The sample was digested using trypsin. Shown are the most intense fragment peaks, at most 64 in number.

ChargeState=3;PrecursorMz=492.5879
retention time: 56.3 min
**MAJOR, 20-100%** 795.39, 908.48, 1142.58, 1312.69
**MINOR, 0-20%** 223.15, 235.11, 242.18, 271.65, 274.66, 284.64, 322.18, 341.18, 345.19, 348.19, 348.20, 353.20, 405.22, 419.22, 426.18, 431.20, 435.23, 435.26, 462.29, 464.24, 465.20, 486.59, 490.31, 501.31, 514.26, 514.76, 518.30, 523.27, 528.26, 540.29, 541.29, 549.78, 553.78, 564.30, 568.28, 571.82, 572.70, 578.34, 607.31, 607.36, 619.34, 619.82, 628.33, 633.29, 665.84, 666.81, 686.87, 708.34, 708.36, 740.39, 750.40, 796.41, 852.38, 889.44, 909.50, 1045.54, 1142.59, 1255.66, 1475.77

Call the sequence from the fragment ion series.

The 3+ precursor ion, m/z 492.5879, has neutral mass 1474.742 Da.

Reading from the C-terminal end, the y series starts at water plus a proton (19.018):
y2 322.18: +303.16 = a gap, perhaps F + R
y3 435.26: +113.08 = L/I
y5 607.31: +172.05 = a gap, perhaps D + G
y6 708.36: +101.05 = T
y7 795.39: +87.03 = S
y8 908.48: +113.09 = L/I
y9 1045.54: +137.06 = H
y10 1142.59: +97.05 = P
y11 1255.66: +113.07 = L/I
y12 1312.69: +57.03 = G
From the final y ion to the whole peptide (MH+): 163.06 = Y

Partial sequence: YGLPHLST{172.05}L{303.16}. L is written for L/I.

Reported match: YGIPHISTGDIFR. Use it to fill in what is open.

172.05 Da is GD, whose residues add up to 172.048.
303.16 Da is FR, whose residues add up to 303.170.
Total: 1474.757 Da calculated, 1474.742 Da from the precursor.

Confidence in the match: 99%
Ions assigned: y7 = 795.39, y12 = 1312.69, y8 = 908.48, y3 = 435.26, y9²⁺ = 523.27, y5 = 607.31, y11 = 1255.66, y6 = 708.36, int(GIPH) = 405.22, b5 = 568.28, y11²⁺ = 628.33, y10 = 1142.59, y9 = 1045.54, y11-NH3²⁺ = 619.82, b8²⁺ = 435.23, a5 = 540.29, prec-H2O³⁺ = 486.59, y9-NH3²⁺ = 514.76, y2 = 322.18, y11-H2O²⁺ = 619.34, b5²⁺ = 284.64, y9-H2O²⁺ = 514.26